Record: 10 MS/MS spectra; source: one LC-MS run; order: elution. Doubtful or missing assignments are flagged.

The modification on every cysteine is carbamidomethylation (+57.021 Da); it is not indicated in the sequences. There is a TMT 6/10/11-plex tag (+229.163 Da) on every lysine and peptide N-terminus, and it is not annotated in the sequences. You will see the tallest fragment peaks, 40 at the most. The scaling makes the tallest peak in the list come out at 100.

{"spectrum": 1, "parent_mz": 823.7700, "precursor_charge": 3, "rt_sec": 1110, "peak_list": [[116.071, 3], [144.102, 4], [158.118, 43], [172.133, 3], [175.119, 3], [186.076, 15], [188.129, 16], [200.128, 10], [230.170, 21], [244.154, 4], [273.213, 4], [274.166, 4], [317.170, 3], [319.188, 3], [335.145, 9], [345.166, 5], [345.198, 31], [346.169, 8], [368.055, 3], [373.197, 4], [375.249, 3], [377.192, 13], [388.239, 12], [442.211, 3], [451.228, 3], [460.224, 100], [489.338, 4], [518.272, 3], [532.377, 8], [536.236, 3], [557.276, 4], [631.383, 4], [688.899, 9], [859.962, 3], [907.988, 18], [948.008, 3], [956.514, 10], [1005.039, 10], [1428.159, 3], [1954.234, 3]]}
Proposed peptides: {"DDPPPPEDDENKEKR selected as M+1": "99%"}
Bonds covered: 8 of 14
Order not fixed by the main ion series: P5-D8, E10-E13
Assignments: 175.119 y_1, 532.377 y_2, 631.383 y_6²⁺, 688.899 y_7²⁺, 907.988 y_11²⁺, 956.514 y_12²⁺, 1005.039 y_13²⁺, 345.198 b_1, 460.224 b_2, 557.276 b_3, 948.008 y_12-NH3²⁺, 442.211 b_2-H2O, 536.236 internal PPPED, 230.170 whole tag

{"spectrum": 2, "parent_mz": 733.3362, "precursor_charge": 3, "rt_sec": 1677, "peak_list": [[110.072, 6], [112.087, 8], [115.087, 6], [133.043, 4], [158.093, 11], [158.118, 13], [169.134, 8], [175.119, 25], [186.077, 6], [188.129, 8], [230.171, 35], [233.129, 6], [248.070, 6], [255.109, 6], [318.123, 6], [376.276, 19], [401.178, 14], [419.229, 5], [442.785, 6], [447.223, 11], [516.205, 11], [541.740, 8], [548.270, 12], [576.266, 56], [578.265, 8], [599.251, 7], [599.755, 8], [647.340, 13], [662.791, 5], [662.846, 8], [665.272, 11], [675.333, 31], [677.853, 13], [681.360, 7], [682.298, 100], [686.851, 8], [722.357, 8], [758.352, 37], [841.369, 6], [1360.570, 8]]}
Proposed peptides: {"GCEVPVEDREDPYSCR selected as M+1": "90%"}
Bonds covered: 7 of 15
Order not fixed by the main ion series: G1-C2, P5-E7, R9-D11, P12-C15
Assignments: 175.119 y_1, 682.298 y_5, 541.740 y_8²⁺, 599.251 y_9²⁺, 447.223 b_2, 576.266 b_3, 675.333 b_4, 758.352 b_11²⁺, 158.093 y_1-NH3, 318.123 y_2-NH3, 665.272 y_5-NH3, 419.229 a_2, 548.270 a_3, 647.340 a_4, 248.070 internal SC, 401.178 internal EDR, 516.205 internal DRED, 112.087 imm R-NH3, 133.043 imm C(cam), 230.171 whole tag, 599.755 y_9²⁺ iso1

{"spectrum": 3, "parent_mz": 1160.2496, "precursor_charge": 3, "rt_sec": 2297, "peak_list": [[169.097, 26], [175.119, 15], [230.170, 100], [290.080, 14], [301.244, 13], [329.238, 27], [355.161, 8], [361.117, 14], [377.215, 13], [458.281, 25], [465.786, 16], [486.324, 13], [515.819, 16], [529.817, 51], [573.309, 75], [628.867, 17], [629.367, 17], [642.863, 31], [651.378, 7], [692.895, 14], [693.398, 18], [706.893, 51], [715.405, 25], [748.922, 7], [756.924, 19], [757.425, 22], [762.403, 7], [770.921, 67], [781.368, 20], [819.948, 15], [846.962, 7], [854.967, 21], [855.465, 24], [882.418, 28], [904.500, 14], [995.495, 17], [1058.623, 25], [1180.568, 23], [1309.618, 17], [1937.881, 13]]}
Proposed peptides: {"VEDKQPEQQPAVCEAEGQLTSTSETTR selected as M+2": "99%"}
Bonds covered: 16 of 26
Order not fixed by the main ion series: P6-E7, P10-A11, C13-A15, E16-Q18, S21-E24
Assignments: 175.119 y_1, 377.215 y_3, 781.368 y_7, 882.418 y_8, 995.495 y_9, 1309.618 y_12, 329.238 b_1, 458.281 b_2, 573.309 b_3, 465.786 b_4²⁺, 1058.623 b_5, 529.817 b_5²⁺, 642.863 b_7²⁺, 706.893 b_8²⁺, 770.921 b_9²⁺, 854.967 b_11²⁺, 904.500 b_12²⁺, 762.403 b_9-NH3²⁺, 301.244 a_1, 169.097 internal PA, 290.080 internal CE, 355.161 internal QPE, 361.117 internal CEA, 486.324 internal KQ, 230.170 whole tag, 855.465 b_11²⁺ iso1

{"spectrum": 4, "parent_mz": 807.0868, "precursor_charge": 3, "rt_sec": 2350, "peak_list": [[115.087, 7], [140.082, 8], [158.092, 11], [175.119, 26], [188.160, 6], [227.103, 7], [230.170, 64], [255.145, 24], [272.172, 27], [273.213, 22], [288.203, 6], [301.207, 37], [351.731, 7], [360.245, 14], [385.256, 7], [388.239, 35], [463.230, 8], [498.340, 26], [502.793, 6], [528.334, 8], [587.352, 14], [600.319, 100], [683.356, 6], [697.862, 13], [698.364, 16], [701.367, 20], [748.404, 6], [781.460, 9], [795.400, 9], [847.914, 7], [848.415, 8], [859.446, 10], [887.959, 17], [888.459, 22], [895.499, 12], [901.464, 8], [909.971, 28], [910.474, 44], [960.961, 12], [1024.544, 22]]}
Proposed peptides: {"ASPDTPPERVDENGPELLPR selected as M+1": "90%"}
Bonds covered: 12 of 19
Order not fixed by the main ion series: P3-D4, P6-D11, P15-E16
Assignments: 175.119 y_1, 272.172 y_2, 385.256 y_3, 498.340 y_4, 781.460 y_7, 895.499 y_8, 1024.544 y_9, 859.446 y_15²⁺, 909.971 y_16²⁺, 301.207 b_1, 388.239 b_2, 600.319 b_4, 701.367 b_5, 697.862 b_11²⁺, 847.914 b_14²⁺, 960.961 b_16²⁺, 158.092 y_1-NH3, 255.145 y_2-NH3, 901.464 y_16-NH3²⁺, 683.356 b_5-H2O, 273.213 a_1, 360.245 a_2, 227.103 internal PE, 230.170 whole tag, 698.364 b_11²⁺ iso1, 848.415 b_14²⁺ iso1, 910.474 y_16²⁺ iso1

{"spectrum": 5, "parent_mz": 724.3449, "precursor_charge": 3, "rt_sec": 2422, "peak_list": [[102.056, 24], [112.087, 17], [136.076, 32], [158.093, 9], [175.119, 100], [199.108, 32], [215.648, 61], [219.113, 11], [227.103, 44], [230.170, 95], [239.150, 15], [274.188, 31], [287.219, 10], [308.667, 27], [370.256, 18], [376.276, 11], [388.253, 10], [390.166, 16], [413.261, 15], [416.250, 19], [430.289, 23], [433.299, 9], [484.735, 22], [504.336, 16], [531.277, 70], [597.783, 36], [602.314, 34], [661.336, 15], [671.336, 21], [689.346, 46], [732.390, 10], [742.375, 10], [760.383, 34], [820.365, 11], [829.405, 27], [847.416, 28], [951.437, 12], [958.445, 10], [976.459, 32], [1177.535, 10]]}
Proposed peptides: {"WDASASEPEYMEDVRR selected as M+1": "99%"}
Bonds covered: 10 of 15
Order not fixed by the main ion series: P8-E9, Y10-D13, V14-R15
Assignments: 175.119 y_1, 430.289 y_3, 215.648 y_3²⁺, 484.735 y_7²⁺, 597.783 y_9²⁺, 416.250 b_1, 531.277 b_2, 602.314 b_3, 689.346 b_4, 760.383 b_5, 847.416 b_6, 976.459 b_7, 158.093 y_1-NH3, 413.261 y_3-NH3, 951.437 y_7-NH3, 1177.535 y_9-NH3, 671.336 b_4-H2O, 742.375 b_5-H2O, 829.405 b_6-H2O, 958.445 b_7-H2O, 388.253 a_1, 732.390 a_5, 199.108 internal EP-CO, 227.103 internal EP, 390.166 internal PEY, 102.056 imm E, 112.087 imm R-NH3, 136.076 imm Y, 230.170 whole tag

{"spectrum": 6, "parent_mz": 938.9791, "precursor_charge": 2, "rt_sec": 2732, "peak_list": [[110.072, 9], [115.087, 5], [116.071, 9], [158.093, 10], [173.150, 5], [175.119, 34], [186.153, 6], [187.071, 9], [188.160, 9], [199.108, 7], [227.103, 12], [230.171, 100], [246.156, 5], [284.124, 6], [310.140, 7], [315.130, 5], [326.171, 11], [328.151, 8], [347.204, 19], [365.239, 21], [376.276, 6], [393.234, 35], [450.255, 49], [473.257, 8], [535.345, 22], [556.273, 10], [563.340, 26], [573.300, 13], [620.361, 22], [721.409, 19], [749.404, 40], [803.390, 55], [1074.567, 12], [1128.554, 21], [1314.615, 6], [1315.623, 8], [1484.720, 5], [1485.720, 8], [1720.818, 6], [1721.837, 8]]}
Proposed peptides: {"YGIGEPLDSE(me)PETAR": "90%"}
Mass error: +1.0 ppm
Bonds covered: 10 of 14
Order not fixed by the main ion series: P6-D8, S9-E10, P11-E12
Assignments: 175.119 y_1, 246.156 y_2, 347.204 y_3, 573.300 y_5, 803.390 y_7, 1128.554 y_10, 1314.615 y_12, 1484.720 y_14, 393.234 b_1, 450.255 b_2, 563.340 b_3, 620.361 b_4, 749.404 b_5, 1074.567 b_8, 158.093 y_1-NH3, 556.273 y_5-NH3, 365.239 a_1, 535.345 a_3, 721.409 a_5, 187.071 internal GE, 199.108 internal EP-CO, 227.103 internal EP, 284.124 internal GEP, 310.140 internal SE(me)P-H2O, 326.171 internal PLD, 328.151 internal SE(me)P, 230.171 whole tag, 1315.623 y_12 iso1, 1485.720 y_14 iso1

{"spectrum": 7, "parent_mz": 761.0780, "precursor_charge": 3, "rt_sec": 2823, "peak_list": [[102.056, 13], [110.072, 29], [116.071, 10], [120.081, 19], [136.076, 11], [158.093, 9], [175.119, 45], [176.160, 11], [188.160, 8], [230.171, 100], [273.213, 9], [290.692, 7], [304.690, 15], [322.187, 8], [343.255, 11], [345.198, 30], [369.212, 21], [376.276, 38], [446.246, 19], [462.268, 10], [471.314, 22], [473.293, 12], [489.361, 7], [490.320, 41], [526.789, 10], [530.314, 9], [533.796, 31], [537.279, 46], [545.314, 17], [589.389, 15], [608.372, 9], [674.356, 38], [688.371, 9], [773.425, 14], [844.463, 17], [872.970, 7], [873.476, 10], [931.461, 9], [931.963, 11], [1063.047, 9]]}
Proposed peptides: {"DTVEVALE(me)DKGDNTFR": "75%", "DTVEVALED(me)KGDNTFR": "15%"}
Assignments for the leading candidate: 175.119 y_1, 322.187 y_2, 537.279 y_4, 533.796 y_7²⁺, 345.198 b_1, 446.246 b_2, 545.314 b_3, 674.356 b_4, 773.425 b_5, 844.463 b_6, 872.970 b_12²⁺, 158.093 y_1-NH3, 530.314 internal DKG, 102.056 imm E, 120.081 imm F, 230.171 whole tag, 873.476 b_12²⁺ iso1

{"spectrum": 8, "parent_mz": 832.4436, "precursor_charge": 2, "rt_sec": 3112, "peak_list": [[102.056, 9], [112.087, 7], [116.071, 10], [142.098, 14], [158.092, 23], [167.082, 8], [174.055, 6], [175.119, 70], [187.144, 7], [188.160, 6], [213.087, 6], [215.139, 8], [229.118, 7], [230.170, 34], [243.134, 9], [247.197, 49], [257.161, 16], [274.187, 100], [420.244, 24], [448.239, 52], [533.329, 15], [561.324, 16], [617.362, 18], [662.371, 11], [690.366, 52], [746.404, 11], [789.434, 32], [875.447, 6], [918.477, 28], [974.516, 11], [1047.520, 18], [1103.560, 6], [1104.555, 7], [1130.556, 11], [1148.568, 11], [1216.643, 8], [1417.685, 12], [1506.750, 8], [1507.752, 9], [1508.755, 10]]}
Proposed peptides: {"W(diox)LEVEETIEVR": "90%"}
Mass error: +3.5 ppm
Bonds covered: 9 of 10
Order not fixed by the main ion series: I8-E9
Assignments: 175.119 y_1, 274.187 y_2, 617.362 y_5, 746.404 y_6, 875.447 y_7, 974.516 y_8, 1103.560 y_9, 1216.643 y_10, 448.239 b_1, 561.324 b_2, 690.366 b_3, 789.434 b_4, 918.477 b_5, 1047.520 b_6, 1148.568 b_7, 158.092 y_1-NH3, 257.161 y_2-NH3, 1130.556 b_7-H2O, 420.244 a_1, 533.329 a_2, 662.371 a_3, 187.144 internal TI-CO, 215.139 internal TI, 229.118 internal EV, 243.134 internal LE, 102.056 imm E, 112.087 imm R-NH3, 230.170 whole tag, 1104.555 y_9 iso1

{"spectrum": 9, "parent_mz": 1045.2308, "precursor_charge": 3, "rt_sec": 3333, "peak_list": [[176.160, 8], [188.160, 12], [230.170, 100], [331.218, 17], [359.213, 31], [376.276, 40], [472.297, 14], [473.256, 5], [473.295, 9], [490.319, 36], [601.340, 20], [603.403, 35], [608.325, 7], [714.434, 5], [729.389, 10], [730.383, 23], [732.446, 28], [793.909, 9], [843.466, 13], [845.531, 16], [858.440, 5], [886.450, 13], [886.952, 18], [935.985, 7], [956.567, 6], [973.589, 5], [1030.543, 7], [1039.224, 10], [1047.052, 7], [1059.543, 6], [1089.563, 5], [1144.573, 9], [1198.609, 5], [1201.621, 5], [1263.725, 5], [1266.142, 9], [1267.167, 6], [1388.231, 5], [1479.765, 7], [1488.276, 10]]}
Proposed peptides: {"ELEELSERLEEAGGVTSTQIELNK selected as M+1": "99%"}
Bonds covered: 17 of 23
Order not fixed by the main ion series: S6-E7, L9-E10, A12-G14, T16-T18
Assignments: 376.276 y_1, 490.319 y_2, 603.403 y_3, 732.446 y_4, 845.531 y_5, 973.589 y_6, 359.213 b_1, 472.297 b_2, 601.340 b_3, 730.383 b_4, 843.466 b_5, 1059.543 b_7, 608.325 b_8²⁺, 729.389 b_10²⁺, 793.909 b_11²⁺, 886.450 b_14²⁺, 935.985 b_15²⁺, 1144.573 b_19²⁺, 473.295 y_2-NH3, 714.434 y_4-H2O, 956.567 y_6-NH3, 1198.609 b_8-NH3, 331.218 a_1, 1039.224 p-NH3³⁺, 230.170 whole tag, 886.952 b_14²⁺ iso1

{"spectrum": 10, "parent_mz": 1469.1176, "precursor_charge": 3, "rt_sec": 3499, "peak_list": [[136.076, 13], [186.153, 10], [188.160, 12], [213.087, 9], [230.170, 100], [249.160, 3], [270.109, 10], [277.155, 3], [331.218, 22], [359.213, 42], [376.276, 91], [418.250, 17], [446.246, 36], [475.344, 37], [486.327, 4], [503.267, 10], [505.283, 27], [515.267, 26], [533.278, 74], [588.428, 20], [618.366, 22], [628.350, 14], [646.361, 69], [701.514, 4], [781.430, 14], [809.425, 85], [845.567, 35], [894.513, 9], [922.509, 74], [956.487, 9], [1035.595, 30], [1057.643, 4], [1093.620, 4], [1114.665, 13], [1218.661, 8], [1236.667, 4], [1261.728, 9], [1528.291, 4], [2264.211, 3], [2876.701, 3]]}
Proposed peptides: {"ESSIYLIGGSIPEEDAGKLYN(deam)TCSVFGPDGSLLVK selected as M+1": "50%", "ESSIYLIGGSIPEEDAGKLYNTCSVFGPDGSLLVK selected as M+2": "40%"}
Assignments for the leading candidate: 376.276 y_1, 475.344 y_2, 588.428 y_3, 701.514 y_4, 845.567 y_6, 1057.643 y_8, 1114.665 y_9, 1261.728 y_10, 1528.291 y_24²⁺, 359.213 b_1, 446.246 b_2, 533.278 b_3, 646.361 b_4, 809.425 b_5, 922.509 b_6, 1035.595 b_7, 1236.667 b_10, 515.267 b_3-H2O, 628.350 b_4-H2O, 1218.661 b_10-H2O, 331.218 a_1, 418.250 a_2, 505.283 a_3, 618.366 a_4, 781.430 a_5, 894.513 a_6, 213.087 internal PD, 249.160 internal IY-CO, 270.109 internal GPD, 277.155 internal IY, 486.327 internal AGK, 136.076 imm Y, 230.170 whole tag

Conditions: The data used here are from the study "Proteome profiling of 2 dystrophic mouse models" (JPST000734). The analysed material came from Mus musculus. Proteins were digested with trypsin. Fragmentation by HCD; spectra measured on Q Exactive.